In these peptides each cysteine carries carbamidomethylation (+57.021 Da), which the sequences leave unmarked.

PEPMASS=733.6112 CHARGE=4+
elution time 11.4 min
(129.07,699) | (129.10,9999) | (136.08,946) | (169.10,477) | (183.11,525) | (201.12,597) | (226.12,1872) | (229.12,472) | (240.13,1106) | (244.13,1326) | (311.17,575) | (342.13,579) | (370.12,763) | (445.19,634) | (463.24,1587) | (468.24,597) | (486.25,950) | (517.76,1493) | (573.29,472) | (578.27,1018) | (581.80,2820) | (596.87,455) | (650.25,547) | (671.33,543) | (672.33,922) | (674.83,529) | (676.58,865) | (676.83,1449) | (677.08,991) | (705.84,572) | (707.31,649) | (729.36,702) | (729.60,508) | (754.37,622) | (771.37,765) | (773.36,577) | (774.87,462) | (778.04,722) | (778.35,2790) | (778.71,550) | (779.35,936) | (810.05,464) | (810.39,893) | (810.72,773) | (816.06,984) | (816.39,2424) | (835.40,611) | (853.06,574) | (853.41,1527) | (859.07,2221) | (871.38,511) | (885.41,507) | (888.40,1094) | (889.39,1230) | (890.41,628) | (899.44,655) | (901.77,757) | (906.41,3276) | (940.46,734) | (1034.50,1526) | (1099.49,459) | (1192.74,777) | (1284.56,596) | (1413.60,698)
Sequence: LDKENAIDRAEQAEADKKQAEDRCK
Confidence in the match: almost certain, 99%
PTMs: only the fixed ones | Molecular formula: C118H199N39O46S | Calculated monoisotopic mass: 2930.4152 Da | Matched intensity: 69% | Bond coverage: 15 of 24 | Protein match: Tropomyosin beta chain (TPM2, P07951) | Residues: 13-37 | Organism: Homo sapiens | Observed mass: 2930.416 Da
Marked peaks: y_1-H2O = 129.10, a_2 = 201.12, b_2 = 229.12, int. DK = 244.13, y_7-NH3++ = 445.19, y_3 = 463.24, b_4-H2O = 468.24, b_4 = 486.25, y_8++ = 517.76, y_9-NH3++ = 573.29, y_4 = 578.27, y_9++ = 581.80, b_6 = 671.33, y_11++ = 674.83, y_23++++ = 676.58, y_23++++ 13C = 676.83, y_23++++ 13C2 = 677.08, y_5 = 707.31, precursor-NH3++++ = 729.36, precursor-NH3++++ 13C = 729.60, y_19+++ = 754.37, y_13++ = 774.87, y_20+++ = 778.04, y_6 = 778.35, y_21+++ = 816.06, y_21+++ 13C = 816.39, y_22+++ = 859.07, b_16++ = 885.41, y_7-H2O = 888.40, y_7-NH3 = 889.39, b_8 = 899.44, y_23+++ = 901.77, y_7 = 906.41, b_17-H2O++ = 940.46, y_8 = 1034.50

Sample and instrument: Species: Homo sapiens. The sample: material: primary fibroblasts; treatment: untreated control; extract: nuclear protein fraction; method: LC-MS/MS Q Exactive, data-dependent, label-free. The protein sample was treated with trypsin for digestion. Ions fragmented via HCD.